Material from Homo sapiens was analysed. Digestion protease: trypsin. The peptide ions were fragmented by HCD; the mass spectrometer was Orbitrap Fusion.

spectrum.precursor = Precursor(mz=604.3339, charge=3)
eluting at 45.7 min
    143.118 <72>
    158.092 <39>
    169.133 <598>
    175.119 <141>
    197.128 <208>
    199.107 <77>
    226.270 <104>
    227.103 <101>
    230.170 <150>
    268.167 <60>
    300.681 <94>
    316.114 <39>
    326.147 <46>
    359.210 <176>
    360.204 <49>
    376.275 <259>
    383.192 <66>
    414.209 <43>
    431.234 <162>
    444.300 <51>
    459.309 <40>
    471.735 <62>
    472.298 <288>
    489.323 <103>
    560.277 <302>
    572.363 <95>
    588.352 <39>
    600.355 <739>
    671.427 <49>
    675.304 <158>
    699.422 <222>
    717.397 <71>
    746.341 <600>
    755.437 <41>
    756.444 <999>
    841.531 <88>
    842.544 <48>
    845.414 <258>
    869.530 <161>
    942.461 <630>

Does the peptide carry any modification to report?
Yes, the peptide carries a TMT 6/10/11-plex tag on the N-terminus.

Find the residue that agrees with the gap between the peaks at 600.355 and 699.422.
A difference of 99.067 is observed; it matches valine (V), residue mass 99.068.

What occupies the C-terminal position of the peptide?
Residue: arginine (R).

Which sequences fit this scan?
(tmt)-ELQVGIPVADEAGQR 99%

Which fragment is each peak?
m/z 158.092: y1-NH3
m/z 169.133: PV-CO internal
m/z 175.119: y1
m/z 197.128: PV internal
m/z 230.170: cleaved tag
m/z 268.167: GIP internal
m/z 316.114: ADE internal
m/z 359.210: b1
m/z 383.192: PVAD internal
m/z 414.209: y4-NH3
m/z 431.234: y4
m/z 444.300: a2
m/z 471.735: y9++
m/z 472.298: b2
m/z 560.277: y5
m/z 572.363: a3
m/z 600.355: b3
m/z 671.427: a4
m/z 675.304: y6
m/z 699.422: b4
m/z 746.341: y7
m/z 756.444: b5
m/z 841.531: a6
m/z 845.414: y8
m/z 869.530: b6
m/z 942.461: y9

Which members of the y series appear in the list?
y1, y4, y5, y6, y7, y8 and y9.

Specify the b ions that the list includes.
b1, b2, b3, b4, b5 and b6.

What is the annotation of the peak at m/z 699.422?
The peak at m/z 699.422 comes from b4, that is, the first 4 residues (ELQV), charge 1+.

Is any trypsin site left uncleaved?
None present.